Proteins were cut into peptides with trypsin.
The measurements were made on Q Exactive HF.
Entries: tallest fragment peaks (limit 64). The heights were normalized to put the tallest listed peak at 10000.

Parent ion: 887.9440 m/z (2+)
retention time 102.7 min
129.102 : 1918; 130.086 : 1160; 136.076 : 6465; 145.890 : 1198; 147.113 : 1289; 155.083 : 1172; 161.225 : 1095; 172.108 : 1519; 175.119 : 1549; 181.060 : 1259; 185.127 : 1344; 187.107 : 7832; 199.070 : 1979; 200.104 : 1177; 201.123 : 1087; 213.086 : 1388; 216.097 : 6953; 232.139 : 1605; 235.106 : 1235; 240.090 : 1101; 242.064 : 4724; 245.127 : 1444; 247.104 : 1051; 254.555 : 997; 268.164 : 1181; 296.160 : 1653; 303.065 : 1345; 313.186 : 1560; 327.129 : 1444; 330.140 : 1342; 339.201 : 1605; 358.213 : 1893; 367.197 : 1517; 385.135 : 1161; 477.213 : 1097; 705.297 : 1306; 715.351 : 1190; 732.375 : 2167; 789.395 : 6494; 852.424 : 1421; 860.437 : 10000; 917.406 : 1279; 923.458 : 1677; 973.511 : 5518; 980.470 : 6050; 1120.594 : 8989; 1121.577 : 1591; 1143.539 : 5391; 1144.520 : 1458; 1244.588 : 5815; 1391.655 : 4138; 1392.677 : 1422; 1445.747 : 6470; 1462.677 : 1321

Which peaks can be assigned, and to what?
175.119: y(1), 1143.539: y(11), 1244.588: y(12), 1391.655: y(13), 1462.677: y(14), 200.104: b(2), 313.186: b(3), 852.424: b(8), 923.458: b(9), 980.470: b(10), 245.127: y(2)-NH3, 296.160: b(3)-NH3, 367.197: b(4)-NH3, 172.108: a(2), 136.076: imm. Y

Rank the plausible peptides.
QALAFTYGAGGAYIESR, 0.99

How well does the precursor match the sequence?
Compared with the calculated m/z (887.9416), the error amounts to +2.7 ppm.

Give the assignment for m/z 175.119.
Peak m/z 175.119 -> y(1): the last residue (R), charge 1+.